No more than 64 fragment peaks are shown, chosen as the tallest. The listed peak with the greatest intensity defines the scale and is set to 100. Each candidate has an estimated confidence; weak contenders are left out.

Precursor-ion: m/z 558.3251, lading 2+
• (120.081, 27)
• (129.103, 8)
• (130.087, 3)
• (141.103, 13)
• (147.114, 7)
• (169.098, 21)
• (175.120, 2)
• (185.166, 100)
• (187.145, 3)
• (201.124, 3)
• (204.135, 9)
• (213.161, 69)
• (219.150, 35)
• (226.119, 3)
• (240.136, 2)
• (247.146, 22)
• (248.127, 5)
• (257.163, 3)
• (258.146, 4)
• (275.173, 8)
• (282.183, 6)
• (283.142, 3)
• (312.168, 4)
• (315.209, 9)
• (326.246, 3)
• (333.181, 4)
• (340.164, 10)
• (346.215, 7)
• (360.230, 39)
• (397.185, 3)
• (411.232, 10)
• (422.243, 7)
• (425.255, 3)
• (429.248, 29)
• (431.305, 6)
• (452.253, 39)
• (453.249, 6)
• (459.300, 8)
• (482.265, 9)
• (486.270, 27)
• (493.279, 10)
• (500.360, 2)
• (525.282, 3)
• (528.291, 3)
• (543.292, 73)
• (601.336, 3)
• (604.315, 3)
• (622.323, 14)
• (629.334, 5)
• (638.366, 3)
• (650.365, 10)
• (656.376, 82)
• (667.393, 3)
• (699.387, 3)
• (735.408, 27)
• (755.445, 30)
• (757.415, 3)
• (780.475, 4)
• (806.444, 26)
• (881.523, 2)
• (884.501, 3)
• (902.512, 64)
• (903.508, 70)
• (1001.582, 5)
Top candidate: VLPAIEAFQK, 99%
Modifications: none; Chemical formula: C53H86N12O14; Theoretical neutral mass: 1114.6386 Da; Precursor mass error: -2.7 ppm; Matched intensity: 40%; Protein: LD10016p (Dmel\CG2004, Q9W3C3); Residues: 105-114; Observed mass: 1114.636 Da; Residues whose order the peaks leave open: V1-L2
Peaks accounted for: y1 = 147.114, y2 = 275.173, y3 = 422.243, y4 = 493.279, y5 = 622.323, y6 = 735.408, y7 = 806.444, y8^2+ = 452.253, b2 = 213.161, y1-H2O = 129.103, y1-NH3 = 130.087, y2-H2O = 257.163, y2-NH3 = 258.146, y5-H2O = 604.315, a2 = 185.166, int(PA-CO) = 141.103, int(PA) = 169.098, int(LPA) = 282.183, int(PAIEA) = 482.265, int(PAIEAF) = 629.334, immonium F = 120.081
Further peaks fit a co-eluting peptide: IVFVLGGPGAGK [z=2] - y2 = 204.135, b3 = 360.230, y5 = 429.248, b4 = 459.300, y6 = 486.270, y7 = 543.292, y8 = 656.376, y9 = 755.445, y10 = 902.512, y11 = 1001.582

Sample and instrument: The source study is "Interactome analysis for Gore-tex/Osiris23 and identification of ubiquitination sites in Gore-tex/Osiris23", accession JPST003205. The analysed material came from Drosophila melanogaster. Sample details: strain: Schneider 2 (S2) cells; material: cultured cells; medium: Sf-900II serum-free medium. The digestion used trypsin.